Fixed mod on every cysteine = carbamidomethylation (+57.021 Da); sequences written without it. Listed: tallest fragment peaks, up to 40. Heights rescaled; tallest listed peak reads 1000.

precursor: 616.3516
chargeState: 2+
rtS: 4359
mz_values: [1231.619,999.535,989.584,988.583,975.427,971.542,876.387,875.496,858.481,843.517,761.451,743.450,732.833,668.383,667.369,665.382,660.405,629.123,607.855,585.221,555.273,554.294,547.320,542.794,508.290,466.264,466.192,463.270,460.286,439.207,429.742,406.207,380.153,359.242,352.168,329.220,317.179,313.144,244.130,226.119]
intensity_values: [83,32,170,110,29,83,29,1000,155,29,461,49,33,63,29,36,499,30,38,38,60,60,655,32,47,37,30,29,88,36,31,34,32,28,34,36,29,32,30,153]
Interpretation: GSVINTISTLAR
Posterior probability: 0.99
Lower-ranked matches: none in contention
PTMs: none; Calculated monoisotopic mass: 1230.6932 Da; Precursor error: -3.7 ppm; Cleavages seen: 7 of 11; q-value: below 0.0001; Source protein: Uncharacterized mitochondrial carrier C4G8.08 (SPAC4G8.08, Q09834); Position in protein: 117-128; Organism: Schizosaccharomyces pombe; Precursor neutral mass: 1230.689 Da; Residues the ladder does not order: G1-V3, L10-R12
Peak assignments:
mz,ion
226.119,b3-H2O
244.130,b3
359.242,y3
429.742,y8-NH3++
460.286,y4
547.320,y5
554.294,b6-H2O
555.273,b6-NH3
660.405,y6
667.369,b7-H2O
743.450,y7-H2O
761.451,y7
858.481,y8-NH3
875.496,y8
971.542,y9-NH3
988.583,y9

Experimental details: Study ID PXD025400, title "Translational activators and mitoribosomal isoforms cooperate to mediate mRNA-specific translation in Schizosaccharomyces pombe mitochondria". The sample under study is from Schizosaccharomyces pombe 927. Recorded for this sample: material: mitochondria; extract: anti-cMyc immunoprecipitate. The peptides result from digestion with trypsin. Mass spectrometer used: timsTOF Pro.